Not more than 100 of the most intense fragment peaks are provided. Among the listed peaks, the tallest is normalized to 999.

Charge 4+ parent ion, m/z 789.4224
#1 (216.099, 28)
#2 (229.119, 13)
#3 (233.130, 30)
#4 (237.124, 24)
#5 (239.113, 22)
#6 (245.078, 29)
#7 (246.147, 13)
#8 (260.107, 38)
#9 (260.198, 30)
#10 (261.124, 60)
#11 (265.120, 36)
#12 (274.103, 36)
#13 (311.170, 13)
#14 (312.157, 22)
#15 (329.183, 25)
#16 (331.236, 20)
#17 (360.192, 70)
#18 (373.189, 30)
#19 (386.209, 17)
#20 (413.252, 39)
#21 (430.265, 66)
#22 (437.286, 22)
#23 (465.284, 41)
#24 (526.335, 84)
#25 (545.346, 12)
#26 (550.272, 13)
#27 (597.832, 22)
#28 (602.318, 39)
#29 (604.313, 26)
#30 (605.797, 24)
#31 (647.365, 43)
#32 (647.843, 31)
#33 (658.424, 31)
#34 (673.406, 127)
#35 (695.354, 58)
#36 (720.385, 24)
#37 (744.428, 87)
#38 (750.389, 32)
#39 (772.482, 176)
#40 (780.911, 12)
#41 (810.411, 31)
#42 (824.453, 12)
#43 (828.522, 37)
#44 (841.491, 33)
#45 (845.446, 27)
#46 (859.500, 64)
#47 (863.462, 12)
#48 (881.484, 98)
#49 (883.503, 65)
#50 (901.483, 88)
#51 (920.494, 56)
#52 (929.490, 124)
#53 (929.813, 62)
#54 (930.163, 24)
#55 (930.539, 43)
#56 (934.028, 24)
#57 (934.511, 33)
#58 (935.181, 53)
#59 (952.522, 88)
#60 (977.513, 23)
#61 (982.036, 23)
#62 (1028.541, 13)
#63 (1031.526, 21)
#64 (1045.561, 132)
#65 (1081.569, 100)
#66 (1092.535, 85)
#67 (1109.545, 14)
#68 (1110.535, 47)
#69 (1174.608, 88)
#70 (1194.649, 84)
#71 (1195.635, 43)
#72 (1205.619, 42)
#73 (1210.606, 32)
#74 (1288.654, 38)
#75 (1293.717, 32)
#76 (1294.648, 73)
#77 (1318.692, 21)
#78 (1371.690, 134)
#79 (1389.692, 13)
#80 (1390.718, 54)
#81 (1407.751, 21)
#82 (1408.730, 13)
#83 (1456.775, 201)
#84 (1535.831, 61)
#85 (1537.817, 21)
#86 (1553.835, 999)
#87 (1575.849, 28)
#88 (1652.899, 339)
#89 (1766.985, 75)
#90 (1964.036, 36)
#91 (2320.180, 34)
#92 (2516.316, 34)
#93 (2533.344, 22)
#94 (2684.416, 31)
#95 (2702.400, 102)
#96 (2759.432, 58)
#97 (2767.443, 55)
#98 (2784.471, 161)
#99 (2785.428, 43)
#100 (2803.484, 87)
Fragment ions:
- y2 +IK, 260.198
- y3 +A, 331.236
- y7, 744.428
- y8 +H, 881.484
- y9 +A, 952.522
- y10 +E, 1081.569
- y11 +L, 1194.649
- y11²⁺, 597.832
- y12 +V, 1293.717
- y12²⁺, 647.365
- y13 +Y, 1456.775
- y14 +P, 1553.835
- y15 +V, 1652.899
- y16²⁺ +I, 883.503
- y17²⁺ +T, 934.028
- b4, 413.252
- b5 +L, 526.335
- b6 +F, 673.406
- b7 +V, 772.482
- b8 +S, 859.500
- b9 +A, 930.539
- b10 +D, 1045.561
- b11 +E, 1174.608
- b12 +N, 1288.654
- b13 +T, 1389.692
- b13²⁺, 695.354
- y8-H2O, 863.462
- y9-H2O, 934.511
- y13-NH3²⁺, 720.385
- y14-H2O, 1535.831
- y18-NH3, 1964.036
- y18-H2O²⁺, 982.036
- b8-H2O, 841.491
- b10-NH3, 1028.541
- b13-H2O, 1371.690
- internal NT, 216.099
- internal PY-CO, 233.130
- internal DE, 245.078
- internal PY, 261.124
- internal SAD, 274.103
- internal NTI-H2O, 311.170
- internal NTI, 329.183
- internal VPY, 360.192
- internal PYVLE, 602.318
Candidates, best first:
- KGQVLFVSADENTIVPYVLEAHGNELAIK, 0.99
Molecular formula: C143H228N36O44; Monoisotopic mass: 3153.6710 Da; Error: -3.3 ppm; Explained intensity: 62%; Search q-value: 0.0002; Protein's organism: Sordaria macrospora; Measured neutral mass: 3153.660 Da

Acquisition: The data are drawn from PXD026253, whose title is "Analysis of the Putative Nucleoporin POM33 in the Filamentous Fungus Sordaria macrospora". Source organism: Sordaria macrospora. Sample details: material: mycelium; medium: biomalt maize medium (BMM), liquid; time: 3 days growth; extract: anti-TagRFP-T pulldown, in-gel tryptic digest. The protease here was trypsin. Tandem mass spectra were obtained on Q Exactive HF. Where isotope peaks gave a fragment's charge, it was converted to its singly charged m/z.